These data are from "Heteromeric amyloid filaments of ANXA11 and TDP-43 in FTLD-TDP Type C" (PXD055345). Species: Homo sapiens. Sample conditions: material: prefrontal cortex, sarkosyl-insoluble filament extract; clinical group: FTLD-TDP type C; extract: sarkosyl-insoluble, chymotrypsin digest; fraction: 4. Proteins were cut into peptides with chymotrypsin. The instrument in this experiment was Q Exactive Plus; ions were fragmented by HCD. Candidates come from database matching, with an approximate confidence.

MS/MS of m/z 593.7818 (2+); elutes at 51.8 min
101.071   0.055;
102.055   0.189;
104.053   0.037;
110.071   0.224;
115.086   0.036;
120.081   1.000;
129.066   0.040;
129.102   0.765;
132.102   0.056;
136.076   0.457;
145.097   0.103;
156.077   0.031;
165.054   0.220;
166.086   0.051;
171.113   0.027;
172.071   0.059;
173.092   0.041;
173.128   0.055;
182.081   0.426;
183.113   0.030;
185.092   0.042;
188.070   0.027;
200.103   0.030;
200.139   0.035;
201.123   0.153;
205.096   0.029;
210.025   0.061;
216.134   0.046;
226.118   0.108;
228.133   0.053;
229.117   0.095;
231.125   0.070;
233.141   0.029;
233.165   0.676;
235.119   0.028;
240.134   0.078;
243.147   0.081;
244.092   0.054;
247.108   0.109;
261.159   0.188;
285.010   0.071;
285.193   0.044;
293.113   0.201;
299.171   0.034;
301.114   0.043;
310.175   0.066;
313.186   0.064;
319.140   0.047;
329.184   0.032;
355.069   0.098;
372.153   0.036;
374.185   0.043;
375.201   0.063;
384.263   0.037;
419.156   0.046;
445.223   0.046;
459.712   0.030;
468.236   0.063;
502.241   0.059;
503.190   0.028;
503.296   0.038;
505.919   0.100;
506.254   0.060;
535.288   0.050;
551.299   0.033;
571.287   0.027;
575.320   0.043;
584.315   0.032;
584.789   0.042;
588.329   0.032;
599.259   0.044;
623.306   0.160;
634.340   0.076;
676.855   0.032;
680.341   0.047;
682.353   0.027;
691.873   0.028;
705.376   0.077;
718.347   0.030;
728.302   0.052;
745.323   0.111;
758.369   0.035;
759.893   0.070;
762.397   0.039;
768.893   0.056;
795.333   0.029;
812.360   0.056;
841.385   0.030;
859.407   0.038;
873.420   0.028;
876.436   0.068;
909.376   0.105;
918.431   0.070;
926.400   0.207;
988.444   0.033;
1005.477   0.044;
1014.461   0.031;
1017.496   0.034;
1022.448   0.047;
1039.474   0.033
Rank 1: FLNKMAGNEY [99%]
Mods: none
Molecular formula: C53H79N13O16S
Mass error: +0.2 ppm
Bonds covered: 9 of 9
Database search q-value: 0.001
Measured neutral mass: 1185.549 Da
Explained peaks:
101.07: int. AG-CO
102.06: immonium E
104.05: immonium M
120.08: immonium F
129.07: int. AG
136.08: immonium Y
172.07: int. GN
182.08: y1
200.14: int. LN-CO
228.13: int. LN
233.17: a2
243.15: b2-H2O
244.09: int. NE
261.16: b2
293.11: y2-H2O
301.11: int. GNE
372.15: int. AGNE
374.19: int. NKM
375.20: b3
445.22: int. NKMA
503.30: b4
634.34: b5
705.38: b6
762.40: b7
795.33: y7-NH3
812.36: y7
859.41: b8-NH3
876.44: b8
909.38: y8-NH3
926.40: y8
988.44: b9-NH3
1005.48: b9
1022.45: y9-NH3
1039.47: y9